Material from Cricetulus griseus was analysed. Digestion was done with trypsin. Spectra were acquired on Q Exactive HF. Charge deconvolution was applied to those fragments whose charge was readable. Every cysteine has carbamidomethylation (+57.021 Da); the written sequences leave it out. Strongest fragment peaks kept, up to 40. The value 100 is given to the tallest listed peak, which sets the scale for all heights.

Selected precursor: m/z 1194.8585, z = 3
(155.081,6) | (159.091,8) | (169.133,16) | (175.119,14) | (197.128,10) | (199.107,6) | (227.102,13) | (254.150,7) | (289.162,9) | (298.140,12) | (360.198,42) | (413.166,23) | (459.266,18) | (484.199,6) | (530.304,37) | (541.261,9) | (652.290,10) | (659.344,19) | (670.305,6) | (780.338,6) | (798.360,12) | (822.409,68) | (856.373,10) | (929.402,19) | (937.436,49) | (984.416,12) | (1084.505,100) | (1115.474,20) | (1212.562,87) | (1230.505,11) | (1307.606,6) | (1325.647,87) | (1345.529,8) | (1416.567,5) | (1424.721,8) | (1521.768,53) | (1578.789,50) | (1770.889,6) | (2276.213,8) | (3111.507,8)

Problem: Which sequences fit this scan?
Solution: ADPEADKEQMWDDEENTGPVLQFDYEAVANR, 0.99

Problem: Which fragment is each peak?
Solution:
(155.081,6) internal GP | (159.091,8) immonium W | (169.133,16) internal PV-CO | (175.119,14) y1 | (197.128,10) internal PV | (199.107,6) internal PE-CO | (227.102,13) internal PE | (254.150,7) internal GPV | (289.162,9) y2 | (298.140,12) internal PEA | (360.198,42) y3 | (413.166,23) b4 | (459.266,18) y4 | (484.199,6) b5 | (530.304,37) y5 | (541.261,9) internal PEADK | (652.290,10) unknown | (659.344,19) y6 | (670.305,6) internal PEADKE | (780.338,6) unknown | (798.360,12) unknown | (822.409,68) y7 | (856.373,10) b8 | (929.402,19) unknown | (937.436,49) y8 | (984.416,12) unknown | (1084.505,100) y9 | (1115.474,20) b10 | (1212.562,87) y10 | (1230.505,11) unknown | (1307.606,6) unknown | (1325.647,87) y11 | (1345.529,8) unknown | (1416.567,5) b12 | (1424.721,8) y12 | (1521.768,53) y13 | (1578.789,50) y14 | (1770.889,6) unknown | (2276.213,8) unknown | (3111.507,8) unknown

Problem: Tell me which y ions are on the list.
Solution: y1, y2, y3, y4, y5, y6, y7, y8, y9, y10, y11, y12, y13 and y14.

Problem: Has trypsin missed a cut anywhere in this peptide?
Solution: Yes: after K7 (1 in all).

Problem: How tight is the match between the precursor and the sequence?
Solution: The m/z should be 1194.8582 in theory, so the error is +0.2 ppm.